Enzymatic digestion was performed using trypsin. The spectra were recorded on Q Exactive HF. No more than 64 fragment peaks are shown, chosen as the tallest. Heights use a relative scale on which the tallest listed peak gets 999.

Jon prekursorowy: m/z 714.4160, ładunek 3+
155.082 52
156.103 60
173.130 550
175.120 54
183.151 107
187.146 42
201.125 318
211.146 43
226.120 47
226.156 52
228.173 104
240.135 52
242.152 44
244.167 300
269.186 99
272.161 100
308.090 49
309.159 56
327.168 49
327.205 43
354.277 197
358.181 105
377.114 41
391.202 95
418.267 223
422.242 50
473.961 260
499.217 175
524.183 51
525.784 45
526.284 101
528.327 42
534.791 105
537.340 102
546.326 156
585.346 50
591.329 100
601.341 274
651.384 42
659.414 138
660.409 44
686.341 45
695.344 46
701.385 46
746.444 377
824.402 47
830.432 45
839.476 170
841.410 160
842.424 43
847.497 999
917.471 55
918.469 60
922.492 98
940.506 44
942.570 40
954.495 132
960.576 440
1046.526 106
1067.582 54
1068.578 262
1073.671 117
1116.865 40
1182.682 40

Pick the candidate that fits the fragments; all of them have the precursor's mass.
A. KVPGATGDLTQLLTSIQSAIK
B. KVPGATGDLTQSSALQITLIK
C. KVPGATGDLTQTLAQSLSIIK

Chosen: A (KVPGATGDLTQLLTSIQSAIK).

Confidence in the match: very strong
Labelled peaks: 155.082 = internal-PG, 201.125 = y4-NH3++, 211.146 = b2-NH3+, 226.120 = internal-PGA, 228.173 = b2+, 242.152 = internal-QL, 272.161 = internal-SAI, 327.168 = internal-PGAT, 418.267 = y4+, 499.217 = internal-PGATGD, 525.784 = b11-H2O++, 526.284 = b11-NH3++, 528.327 = y10-H2O++, 534.791 = b11++, 537.340 = y10++, 546.326 = y5+, 591.329 = b12++, 659.414 = y6+, 746.444 = y7+, 839.476 = b9+, 847.497 = y8+, 922.492 = b10-H2O+, 940.506 = b10+, 942.570 = y9-H2O+, 960.576 = y9+, 1068.578 = b11+, 1073.671 = y10+